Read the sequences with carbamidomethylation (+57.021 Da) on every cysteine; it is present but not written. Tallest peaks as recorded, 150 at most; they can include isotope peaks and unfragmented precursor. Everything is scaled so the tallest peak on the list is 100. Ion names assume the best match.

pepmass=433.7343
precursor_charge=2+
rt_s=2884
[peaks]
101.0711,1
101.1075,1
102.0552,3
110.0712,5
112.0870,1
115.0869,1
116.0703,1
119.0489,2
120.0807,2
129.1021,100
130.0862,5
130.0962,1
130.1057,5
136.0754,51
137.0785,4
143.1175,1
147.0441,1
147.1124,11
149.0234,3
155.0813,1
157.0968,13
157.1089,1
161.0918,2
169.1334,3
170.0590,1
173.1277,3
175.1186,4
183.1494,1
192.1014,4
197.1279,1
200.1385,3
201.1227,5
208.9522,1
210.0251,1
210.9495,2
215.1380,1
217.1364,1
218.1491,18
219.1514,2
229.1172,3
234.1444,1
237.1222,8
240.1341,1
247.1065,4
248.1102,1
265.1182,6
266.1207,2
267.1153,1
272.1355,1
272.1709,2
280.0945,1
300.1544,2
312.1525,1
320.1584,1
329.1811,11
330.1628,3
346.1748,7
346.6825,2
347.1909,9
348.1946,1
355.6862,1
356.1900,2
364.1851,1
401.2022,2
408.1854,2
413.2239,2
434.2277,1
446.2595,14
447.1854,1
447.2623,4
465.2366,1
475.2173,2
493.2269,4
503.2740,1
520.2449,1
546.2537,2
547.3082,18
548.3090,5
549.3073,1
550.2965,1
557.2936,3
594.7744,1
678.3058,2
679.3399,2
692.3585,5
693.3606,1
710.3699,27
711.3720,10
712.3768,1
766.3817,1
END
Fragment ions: {"147.1124": "y(1) +K", "218.1491": "y(2) +A", "347.1909": "y(3) +E", "446.2595": "y(4) +V", "547.3082": "y(5) +T", "710.3699": "y(6) +Y", "355.6862": "y(6)++", "157.0968": "b(2) +GV", "320.1584": "b(3) +Y", "130.0862": "y(1)-NH3", "200.1385": "y(2)-H2O", "201.1227": "y(2)-NH3", "329.1811": "y(3)-H2O", "330.1628": "y(3)-NH3", "692.3585": "y(6)-H2O", "346.6825": "y(6)-H2O++", "129.1021": "a(2)", "229.1172": "internal VE", "237.1222": "internal YT-CO", "247.1065": "internal YT-H2O", "265.1182": "internal YT", "300.1544": "internal VEA", "346.1748": "internal VYT-H2O", "364.1851": "internal VYT", "401.2022": "internal TVEA", "493.2269": "internal YTVE", "101.1075": "immonium K", "102.0552": "immonium E", "136.0754": "immonium Y", "130.1057": "a(2) iso1", "137.0785": "immonium Y iso1", "219.1514": "y(2) iso1", "248.1102": "internal YT-H2O iso1", "266.1207": "internal YT iso1", "348.1946": "y(3) iso1", "447.2623": "y(4) iso1", "548.3090": "y(5) iso1", "549.3073": "y(5) iso2", "693.3606": "y(6)-H2O iso1", "711.3720": "y(6) iso1", "712.3768": "y(6) iso2"}
Match: GVYTVEAK
Conf.: confident, 99%
Formula: C39H63N9O13
Monoisotopic mass: 865.4545 Da
Cleavages seen: 6 of 7
Measured neutral mass: 865.454 Da
Stretches of unproven order: G1-V2

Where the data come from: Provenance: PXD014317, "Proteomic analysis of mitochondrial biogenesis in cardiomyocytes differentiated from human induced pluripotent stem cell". Species listed for the study: Homo sapiens and Mus musculus. Isolated mitochondria lysed in 4% SDS Tris buffer; 15 µg protein run on SDS-PAGE, whole lane excised, in-gel trypsin digestion, C18 desalting; LC-MS/MS on Q Exactive. Sample conditions: material: heart; time: neonatal (postnatal day 1); extract: mitochondria-enriched protein extract. Enzyme used for proteolysis: trypsin. Which instrument? Q Exactive.